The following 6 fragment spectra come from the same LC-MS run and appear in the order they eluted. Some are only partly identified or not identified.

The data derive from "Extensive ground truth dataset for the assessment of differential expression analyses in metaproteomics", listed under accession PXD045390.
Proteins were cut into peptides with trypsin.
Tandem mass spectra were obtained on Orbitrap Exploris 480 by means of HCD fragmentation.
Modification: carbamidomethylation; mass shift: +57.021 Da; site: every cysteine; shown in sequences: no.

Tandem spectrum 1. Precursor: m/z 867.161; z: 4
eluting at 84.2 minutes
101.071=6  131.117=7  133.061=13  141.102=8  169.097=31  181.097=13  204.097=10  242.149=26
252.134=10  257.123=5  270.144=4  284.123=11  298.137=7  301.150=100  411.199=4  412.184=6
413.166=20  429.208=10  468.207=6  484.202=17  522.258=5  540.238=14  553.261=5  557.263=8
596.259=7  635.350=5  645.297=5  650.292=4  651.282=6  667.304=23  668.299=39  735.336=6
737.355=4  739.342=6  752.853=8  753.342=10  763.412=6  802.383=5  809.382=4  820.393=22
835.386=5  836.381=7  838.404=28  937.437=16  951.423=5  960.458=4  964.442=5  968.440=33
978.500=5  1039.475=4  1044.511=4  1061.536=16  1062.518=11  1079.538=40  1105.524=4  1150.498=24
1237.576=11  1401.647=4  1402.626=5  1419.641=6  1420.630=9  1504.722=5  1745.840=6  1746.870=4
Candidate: LQPPAQGAGGTTPPTGDQAPAEDAPTAPADGAQQPAN (prob. 0.90)
Mods: none; Share of listed intensity explained: 66%; Bond coverage: 14 of 36; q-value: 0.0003
Matched peaks:
101.071=6(imm. Q)  131.117=7(unassigned)  133.061=13(y1)  141.102=8(int(PA-CO))  169.097=31(int(PA))  181.097=13(unassigned)  204.097=10(y2)  242.149=26(b2)
252.134=10(int(APT-H2O))  257.123=5(int(QQ))  270.144=4(int(APT))  284.123=11(y3-NH3)  298.137=7(int(PAE))  301.150=100(y3)  411.199=4(y4-H2O)  412.184=6(y4-NH3)
413.166=20(int(PAED))  429.208=10(y4)  468.207=6(int(PPTGD))  484.202=17(int(PAEDA))  522.258=5(unassigned)  540.238=14(y5-NH3)  553.261=5(int(PTAPAD))  557.263=8(y5)
596.259=7(unassigned)  635.350=5(b6)  645.297=5(unassigned)  650.292=4(unassigned)  651.282=6(unassigned)  667.304=23(unassigned)  668.299=39(y7-NH3)  735.336=6(unassigned)
737.355=4(unassigned)  739.342=6(unassigned)  752.853=8(unassigned)  753.342=10(unassigned)  763.412=6(b8)  802.383=5(unassigned)  809.382=4(unassigned)  820.393=22(unassigned)
835.386=5(unassigned)  836.381=7(unassigned)  838.404=28(unassigned)  937.437=16(unassigned)  951.423=5(y10-NH3)  960.458=4(unassigned)  964.442=5(unassigned)  968.440=33(y10)
978.500=5(b11)  1039.475=4(y11)  1044.511=4(unassigned)  1061.536=16(b12-H2O)  1062.518=11(b12-NH3)  1079.538=40(b12)  1105.524=4(unassigned)  1150.498=24(unassigned)
1237.576=11(y13)  1401.647=4(unassigned)  1402.626=5(unassigned)  1419.641=6(unassigned)  1420.630=9(unassigned)  1504.722=5(unassigned)  1745.840=6(b19)  1746.870=4(unassigned)

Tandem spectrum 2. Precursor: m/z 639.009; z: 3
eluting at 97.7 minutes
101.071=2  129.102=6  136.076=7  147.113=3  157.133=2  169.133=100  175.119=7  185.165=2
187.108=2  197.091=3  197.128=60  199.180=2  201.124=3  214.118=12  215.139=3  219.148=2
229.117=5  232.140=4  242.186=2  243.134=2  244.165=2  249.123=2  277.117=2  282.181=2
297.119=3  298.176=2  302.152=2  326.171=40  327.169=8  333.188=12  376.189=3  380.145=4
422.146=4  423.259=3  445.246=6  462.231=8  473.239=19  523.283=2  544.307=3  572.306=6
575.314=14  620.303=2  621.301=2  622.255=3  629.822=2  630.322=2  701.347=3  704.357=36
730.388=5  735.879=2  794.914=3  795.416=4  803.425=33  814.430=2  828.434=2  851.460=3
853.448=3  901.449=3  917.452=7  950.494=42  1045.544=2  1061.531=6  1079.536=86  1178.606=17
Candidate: VNLEGMILKPNM[Oxidation]VIDGR (prob. 0.90)
Mods: oxidation on M12; Share of listed intensity explained: 8%; Bond coverage: 7 of 16; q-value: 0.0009
Matched peaks:
101.071=2(unassigned)  129.102=6(unassigned)  136.076=7(unassigned)  147.113=3(unassigned)  157.133=2(unassigned)  169.133=100(unassigned)  175.119=7(y1)  185.165=2(unassigned)
187.108=2(unassigned)  197.091=3(b2-NH3)  197.128=60(unassigned)  199.180=2(unassigned)  201.124=3(unassigned)  214.118=12(b2)  215.139=3(unassigned)  219.148=2(unassigned)
229.117=5(unassigned)  232.140=4(y2)  242.186=2(unassigned)  243.134=2(unassigned)  244.165=2(unassigned)  249.123=2(unassigned)  277.117=2(unassigned)  282.181=2(unassigned)
297.119=3(unassigned)  298.176=2(unassigned)  302.152=2(unassigned)  326.171=40(unassigned)  327.169=8(unassigned)  333.188=12(unassigned)  376.189=3(unassigned)  380.145=4(unassigned)
422.146=4(unassigned)  423.259=3(unassigned)  445.246=6(unassigned)  462.231=8(unassigned)  473.239=19(unassigned)  523.283=2(y9²⁺)  544.307=3(unassigned)  572.306=6(unassigned)
575.314=14(unassigned)  620.303=2(unassigned)  621.301=2(unassigned)  622.255=3(unassigned)  629.822=2(unassigned)  630.322=2(unassigned)  701.347=3(unassigned)  704.357=36(unassigned)
730.388=5(y13²⁺)  735.879=2(unassigned)  794.914=3(y14²⁺)  795.416=4(y14²⁺+i)  803.425=33(unassigned)  814.430=2(unassigned)  828.434=2(unassigned)  851.460=3(y15²⁺)
853.448=3(b8-NH3)  901.449=3(unassigned)  917.452=7(y8)  950.494=42(unassigned)  1045.544=2(y9)  1061.531=6(unassigned)  1079.536=86(unassigned)  1178.606=17(unassigned)

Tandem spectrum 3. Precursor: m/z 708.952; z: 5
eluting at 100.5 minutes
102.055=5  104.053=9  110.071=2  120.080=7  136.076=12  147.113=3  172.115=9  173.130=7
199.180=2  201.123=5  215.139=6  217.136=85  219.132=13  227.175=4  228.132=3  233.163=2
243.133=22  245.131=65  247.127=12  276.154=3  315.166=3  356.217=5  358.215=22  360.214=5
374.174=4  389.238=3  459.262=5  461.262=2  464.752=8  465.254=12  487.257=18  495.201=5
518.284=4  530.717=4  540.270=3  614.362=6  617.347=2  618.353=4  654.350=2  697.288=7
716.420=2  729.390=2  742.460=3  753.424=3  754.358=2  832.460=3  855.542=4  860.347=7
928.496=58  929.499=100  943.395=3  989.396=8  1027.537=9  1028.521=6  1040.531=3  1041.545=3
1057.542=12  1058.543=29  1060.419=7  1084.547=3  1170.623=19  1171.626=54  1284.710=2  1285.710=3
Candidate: AAHGESSGYEALSINPVALIHSENPDQDLVAHAK (prob. 0.60)
Matched peaks:
102.055=5(imm. E)  104.053=9(unassigned)  110.071=2(imm. H)  120.080=7(unassigned)  136.076=12(imm. Y)  147.113=3(y1)  172.115=9(unassigned)  173.130=7(unassigned)
199.180=2(unassigned)  201.123=5(y2-NH3)  215.139=6(unassigned)  217.136=85(unassigned)  219.132=13(unassigned)  227.175=4(unassigned)  228.132=3(unassigned)  233.163=2(unassigned)
243.133=22(unassigned)  245.131=65(unassigned)  247.127=12(unassigned)  276.154=3(unassigned)  315.166=3(unassigned)  356.217=5(unassigned)  358.215=22(unassigned)  360.214=5(unassigned)
374.174=4(unassigned)  389.238=3(unassigned)  459.262=5(unassigned)  461.262=2(unassigned)  464.752=8(unassigned)  465.254=12(unassigned)  487.257=18(unassigned)  495.201=5(b10²⁺)
518.284=4(unassigned)  530.717=4(b11²⁺)  540.270=3(unassigned)  614.362=6(unassigned)  617.347=2(unassigned)  618.353=4(unassigned)  654.350=2(unassigned)  697.288=7(b8)
716.420=2(unassigned)  729.390=2(unassigned)  742.460=3(unassigned)  753.424=3(y7)  754.358=2(unassigned)  832.460=3(unassigned)  855.542=4(unassigned)  860.347=7(b9)
928.496=58(unassigned)  929.499=100(unassigned)  943.395=3(unassigned)  989.396=8(b10)  1027.537=9(y19²⁺)  1028.521=6(unassigned)  1040.531=3(unassigned)  1041.545=3(unassigned)
1057.542=12(unassigned)  1058.543=29(unassigned)  1060.419=7(b11)  1084.547=3(y20²⁺)  1170.623=19(unassigned)  1171.626=54(unassigned)  1284.710=2(unassigned)  1285.710=3(unassigned)
Apparently also in the isolation window: MILEPDVVEIEK (2+), giving b2 245.131, y2 276.154, b3 358.215, y3 389.238, b4 487.257, y4 518.284, y5 617.347, y6 716.420, y8 928.496, y9 1057.542, y10 1170.623

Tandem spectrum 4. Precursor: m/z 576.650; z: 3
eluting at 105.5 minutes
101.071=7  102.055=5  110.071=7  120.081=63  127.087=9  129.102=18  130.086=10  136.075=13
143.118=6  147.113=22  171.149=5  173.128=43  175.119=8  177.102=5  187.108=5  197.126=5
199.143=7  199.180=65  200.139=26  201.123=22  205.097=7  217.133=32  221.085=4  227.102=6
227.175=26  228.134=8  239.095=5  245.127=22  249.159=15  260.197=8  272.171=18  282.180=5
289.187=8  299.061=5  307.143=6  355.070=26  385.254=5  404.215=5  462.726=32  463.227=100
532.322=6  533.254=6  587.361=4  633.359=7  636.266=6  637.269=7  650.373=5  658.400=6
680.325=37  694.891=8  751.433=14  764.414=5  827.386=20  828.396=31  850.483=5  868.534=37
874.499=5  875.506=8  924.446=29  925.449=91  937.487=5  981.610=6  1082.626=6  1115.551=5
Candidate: TVLSVLGVNHFDADLK (prob. 0.90)
Mods: none; Share of listed intensity explained: 22%; Bond coverage: 4 of 15; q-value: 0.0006
Matched peaks:
101.071=7(unassigned)  102.055=5(unassigned)  110.071=7(imm. H)  120.081=63(imm. F)  127.087=9(unassigned)  129.102=18(y1-H2O)  130.086=10(y1-NH3)  136.075=13(unassigned)
143.118=6(unassigned)  147.113=22(y1)  171.149=5(unassigned)  173.128=43(a2)  175.119=8(unassigned)  177.102=5(unassigned)  187.108=5(unassigned)  197.126=5(unassigned)
199.143=7(unassigned)  199.180=65(unassigned)  200.139=26(unassigned)  201.123=22(b2)  205.097=7(unassigned)  217.133=32(unassigned)  221.085=4(unassigned)  227.102=6(unassigned)
227.175=26(unassigned)  228.134=8(unassigned)  239.095=5(unassigned)  245.127=22(unassigned)  249.159=15(unassigned)  260.197=8(y2)  272.171=18(unassigned)  282.180=5(unassigned)
289.187=8(unassigned)  299.061=5(unassigned)  307.143=6(unassigned)  355.070=26(unassigned)  385.254=5(unassigned)  404.215=5(unassigned)  462.726=32(unassigned)  463.227=100(unassigned)
532.322=6(unassigned)  533.254=6(unassigned)  587.361=4(unassigned)  633.359=7(unassigned)  636.266=6(unassigned)  637.269=7(unassigned)  650.373=5(unassigned)  658.400=6(unassigned)
680.325=37(unassigned)  694.891=8(unassigned)  751.433=14(unassigned)  764.414=5(y14²⁺)  827.386=20(unassigned)  828.396=31(y7-NH3)  850.483=5(unassigned)  868.534=37(unassigned)
874.499=5(unassigned)  875.506=8(unassigned)  924.446=29(unassigned)  925.449=91(unassigned)  937.487=5(unassigned)  981.610=6(unassigned)  1082.626=6(unassigned)  1115.551=5(y10)
Apparently also in the isolation window: LLPFFEDAAK (2+), giving b2 227.175, y3 289.187, y4 404.215, y5 533.254, y6 680.325, y8 924.446

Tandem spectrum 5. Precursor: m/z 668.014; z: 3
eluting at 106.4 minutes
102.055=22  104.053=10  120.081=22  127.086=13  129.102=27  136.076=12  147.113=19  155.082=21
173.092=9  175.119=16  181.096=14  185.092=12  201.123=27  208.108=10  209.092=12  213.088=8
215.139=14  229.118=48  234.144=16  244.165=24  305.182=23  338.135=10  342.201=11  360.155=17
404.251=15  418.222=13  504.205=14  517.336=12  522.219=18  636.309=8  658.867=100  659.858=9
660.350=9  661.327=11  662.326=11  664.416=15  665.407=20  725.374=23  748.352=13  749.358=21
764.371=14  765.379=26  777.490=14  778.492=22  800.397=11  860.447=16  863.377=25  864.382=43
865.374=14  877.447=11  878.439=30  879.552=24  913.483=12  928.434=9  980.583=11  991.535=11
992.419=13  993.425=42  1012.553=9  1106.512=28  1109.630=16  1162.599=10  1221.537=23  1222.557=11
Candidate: IDVPGAADHETGAPRRDPK (prob. 0.30); or IDMILTELGYKPGAMPPR (prob. 0.25)
Matched peaks, taking the likeliest candidate:
102.055=22(imm. E)  104.053=10(unassigned)  120.081=22(unassigned)  127.086=13(unassigned)  129.102=27(y1-H2O)  136.076=12(unassigned)  147.113=19(y1)  155.082=21(unassigned)
173.092=9(unassigned)  175.119=16(unassigned)  181.096=14(unassigned)  185.092=12(unassigned)  201.123=27(a2)  208.108=10(unassigned)  209.092=12(unassigned)  213.088=8(unassigned)
215.139=14(unassigned)  229.118=48(b2)  234.144=16(unassigned)  244.165=24(y2)  305.182=23(unassigned)  338.135=10(unassigned)  342.201=11(unassigned)  360.155=17(unassigned)
404.251=15(unassigned)  418.222=13(unassigned)  504.205=14(unassigned)  517.336=12(unassigned)  522.219=18(unassigned)  636.309=8(unassigned)  658.867=100(unassigned)  659.858=9(unassigned)
660.350=9(unassigned)  661.327=11(unassigned)  662.326=11(unassigned)  664.416=15(unassigned)  665.407=20(unassigned)  725.374=23(unassigned)  748.352=13(unassigned)  749.358=21(unassigned)
764.371=14(unassigned)  765.379=26(unassigned)  777.490=14(unassigned)  778.492=22(unassigned)  800.397=11(unassigned)  860.447=16(unassigned)  863.377=25(unassigned)  864.382=43(unassigned)
865.374=14(unassigned)  877.447=11(unassigned)  878.439=30(y17-H2O²⁺)  879.552=24(unassigned)  913.483=12(unassigned)  928.434=9(unassigned)  980.583=11(unassigned)  991.535=11(unassigned)
992.419=13(unassigned)  993.425=42(unassigned)  1012.553=9(unassigned)  1106.512=28(b11)  1109.630=16(unassigned)  1162.599=10(unassigned)  1221.537=23(unassigned)  1222.557=11(unassigned)
Apparently also in the isolation window: LDLEDSGWGWR (2+), giving y1 175.119, b3 342.201, y3 418.222, y6 748.352, y7 863.377, y8 992.419

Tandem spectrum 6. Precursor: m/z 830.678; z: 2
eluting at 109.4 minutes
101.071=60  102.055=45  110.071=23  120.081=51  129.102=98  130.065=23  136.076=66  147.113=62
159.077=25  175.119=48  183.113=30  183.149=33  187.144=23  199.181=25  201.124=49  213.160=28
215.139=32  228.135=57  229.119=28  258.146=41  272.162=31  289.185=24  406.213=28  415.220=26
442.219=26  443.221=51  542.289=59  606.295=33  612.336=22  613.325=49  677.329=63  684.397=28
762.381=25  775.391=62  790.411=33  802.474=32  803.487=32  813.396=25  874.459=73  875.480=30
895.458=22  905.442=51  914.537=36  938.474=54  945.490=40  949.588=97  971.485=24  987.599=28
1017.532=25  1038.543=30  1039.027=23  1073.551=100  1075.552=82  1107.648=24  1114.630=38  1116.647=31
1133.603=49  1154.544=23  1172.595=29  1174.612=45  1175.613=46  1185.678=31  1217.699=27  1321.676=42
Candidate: unassigned